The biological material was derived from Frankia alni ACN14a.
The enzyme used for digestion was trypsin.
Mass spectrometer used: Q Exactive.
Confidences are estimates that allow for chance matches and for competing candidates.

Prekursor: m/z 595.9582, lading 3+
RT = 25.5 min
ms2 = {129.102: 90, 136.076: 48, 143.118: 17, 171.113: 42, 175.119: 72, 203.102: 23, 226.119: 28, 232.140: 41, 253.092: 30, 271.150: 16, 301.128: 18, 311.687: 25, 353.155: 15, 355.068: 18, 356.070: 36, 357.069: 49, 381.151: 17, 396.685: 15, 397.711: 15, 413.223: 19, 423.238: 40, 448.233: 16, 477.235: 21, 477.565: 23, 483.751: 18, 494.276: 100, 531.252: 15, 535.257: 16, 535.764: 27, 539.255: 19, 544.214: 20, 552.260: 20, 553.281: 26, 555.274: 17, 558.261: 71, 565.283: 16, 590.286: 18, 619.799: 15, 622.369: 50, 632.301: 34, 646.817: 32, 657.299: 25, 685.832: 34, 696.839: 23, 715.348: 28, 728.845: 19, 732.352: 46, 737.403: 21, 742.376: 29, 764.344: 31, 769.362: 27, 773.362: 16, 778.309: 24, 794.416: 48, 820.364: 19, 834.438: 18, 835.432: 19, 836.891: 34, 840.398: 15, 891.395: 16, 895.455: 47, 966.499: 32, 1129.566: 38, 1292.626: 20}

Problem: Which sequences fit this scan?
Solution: LGADHYYATGDKATFR [0.99]

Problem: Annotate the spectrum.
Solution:
  136.076 immonium Y
  143.118 a2
  171.113 b2
  175.119 y1
  253.092 int(DH)
  301.128 int(HY)
  311.687 y5++
  381.151 int(GADH)
  397.711 y7++
  423.238 y3
  448.233 y8++
  483.751 y9++
  494.276 y4
  539.255 y14+++
  558.261 y15+++
  565.283 y10++
  590.286 p-NH3+++
  622.369 y5
  646.817 y11++
  657.299 b6
  715.348 y12++
  737.403 y6
  764.344 y13-NH3++
  794.416 y7
  820.364 b7
  836.891 y15++
  891.395 b8
  895.455 y8
  966.499 y9
  1129.566 y10
  1292.626 y11